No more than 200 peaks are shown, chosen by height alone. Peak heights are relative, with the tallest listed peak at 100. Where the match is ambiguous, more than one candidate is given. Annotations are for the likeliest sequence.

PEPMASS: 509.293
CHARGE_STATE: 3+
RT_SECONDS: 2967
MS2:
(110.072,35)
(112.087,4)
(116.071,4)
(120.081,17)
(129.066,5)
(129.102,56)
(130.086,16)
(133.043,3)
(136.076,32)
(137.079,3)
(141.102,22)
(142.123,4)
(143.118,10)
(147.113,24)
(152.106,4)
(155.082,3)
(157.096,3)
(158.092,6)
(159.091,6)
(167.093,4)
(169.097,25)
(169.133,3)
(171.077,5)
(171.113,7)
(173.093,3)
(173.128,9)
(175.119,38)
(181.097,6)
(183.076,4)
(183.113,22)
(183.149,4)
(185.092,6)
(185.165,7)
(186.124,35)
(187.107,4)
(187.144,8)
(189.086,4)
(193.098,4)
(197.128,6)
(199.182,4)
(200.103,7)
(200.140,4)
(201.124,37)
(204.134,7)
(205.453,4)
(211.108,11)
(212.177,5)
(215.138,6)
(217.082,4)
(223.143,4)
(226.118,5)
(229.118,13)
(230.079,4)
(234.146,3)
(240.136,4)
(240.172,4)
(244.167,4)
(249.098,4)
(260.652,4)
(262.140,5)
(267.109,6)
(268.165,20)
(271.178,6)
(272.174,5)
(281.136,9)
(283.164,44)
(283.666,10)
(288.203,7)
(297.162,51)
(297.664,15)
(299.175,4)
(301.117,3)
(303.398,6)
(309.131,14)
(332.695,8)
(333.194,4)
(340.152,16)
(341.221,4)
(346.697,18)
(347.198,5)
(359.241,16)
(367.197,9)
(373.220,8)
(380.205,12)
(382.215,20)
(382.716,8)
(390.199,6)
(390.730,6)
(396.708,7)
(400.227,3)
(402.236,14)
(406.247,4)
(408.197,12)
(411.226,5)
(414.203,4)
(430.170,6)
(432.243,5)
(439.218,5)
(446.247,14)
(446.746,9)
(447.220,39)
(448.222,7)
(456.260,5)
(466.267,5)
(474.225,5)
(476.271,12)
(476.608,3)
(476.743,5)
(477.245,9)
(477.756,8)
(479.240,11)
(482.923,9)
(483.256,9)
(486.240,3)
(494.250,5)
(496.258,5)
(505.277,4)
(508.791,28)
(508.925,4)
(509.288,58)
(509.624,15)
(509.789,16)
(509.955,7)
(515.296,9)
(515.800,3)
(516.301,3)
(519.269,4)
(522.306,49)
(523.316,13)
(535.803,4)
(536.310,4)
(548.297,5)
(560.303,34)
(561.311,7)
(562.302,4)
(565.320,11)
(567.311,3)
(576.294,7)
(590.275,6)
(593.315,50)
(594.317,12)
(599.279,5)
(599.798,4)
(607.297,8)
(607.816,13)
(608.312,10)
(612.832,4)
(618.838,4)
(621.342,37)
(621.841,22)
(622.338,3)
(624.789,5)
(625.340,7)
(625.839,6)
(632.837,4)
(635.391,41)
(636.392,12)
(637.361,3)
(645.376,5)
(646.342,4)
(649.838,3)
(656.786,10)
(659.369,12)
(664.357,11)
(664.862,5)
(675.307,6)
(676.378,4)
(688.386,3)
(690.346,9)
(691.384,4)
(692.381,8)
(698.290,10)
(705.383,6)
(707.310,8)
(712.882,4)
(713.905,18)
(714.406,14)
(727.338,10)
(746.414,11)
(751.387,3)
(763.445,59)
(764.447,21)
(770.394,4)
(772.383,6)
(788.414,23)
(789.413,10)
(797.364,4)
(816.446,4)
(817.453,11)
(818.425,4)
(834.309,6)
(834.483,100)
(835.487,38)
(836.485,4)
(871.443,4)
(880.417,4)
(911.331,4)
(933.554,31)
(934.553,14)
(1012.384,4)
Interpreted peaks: 110.072 -> imm(H), 112.087 -> imm(R-NH3), 136.076 -> imm(Y), 137.079 -> imm(Y) isotope, 143.118 -> int. VA-CO, 158.092 -> y1-NH3, 171.113 -> int. VA, 175.119 -> y1, 200.103 -> int. AQ, 268.165 -> b2-NH3, 271.178 -> y2-NH3, 288.203 -> y2, 297.162 -> b6 2+, 297.664 -> b6 2+ isotope, 299.175 -> int. VAQ, 309.131 -> int. GGGH, 346.697 -> b7 2+, 347.198 -> b7 2+ isotope, 359.241 -> y3, 382.215 -> b8 2+, 382.716 -> b8 2+ isotope, 446.247 -> b9 2+, 446.746 -> b9 2+ isotope, 456.260 -> b5, 476.271 -> y13 3+, 476.608 -> y13 3+ isotope, 505.277 -> y4-NH3, 522.306 -> y4, 565.320 -> a6, 576.294 -> b6-NH3, 593.315 -> b6, 594.317 -> b6 isotope, 612.832 -> y12-NH3 2+, 621.342 -> y12 2+, 621.841 -> y12 2+ isotope, 622.338 -> y12 2+ 2nd isotope, 635.391 -> y5, 636.392 -> y5 isotope, 676.378 -> b13 2+, 692.381 -> b7, 705.383 -> y13-NH3 2+, 713.905 -> y13 2+, 714.406 -> y13 2+ isotope, 746.414 -> y6-NH3, 763.445 -> y6, 764.447 -> y6 isotope, 817.453 -> y7-NH3, 834.483 -> y7, 835.487 -> y7 isotope, 836.485 -> y7 2nd isotope, 933.554 -> y8, 934.553 -> y8 isotope
Best hit: VK[Carbamidomethyl]GGGHVAQIYAIR
Probability: 35%
Not ruled out: [Carbamidomethyl]-VKGGGHVAQIYAIR (25%); VKGGGH[Carbamidomethyl]VAQIYAIR (15%); anything else (25%)
Precursor neutral mass: 1524.857 Da

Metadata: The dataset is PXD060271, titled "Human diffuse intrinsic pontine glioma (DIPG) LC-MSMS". The biological material was derived from Homo sapiens. Sample details: material: cells; extract: anti-Flag immunoprecipitation. Proteolytic enzyme: trypsin. Note that the data were acquired on Q Exactive HF with HCD fragmentation.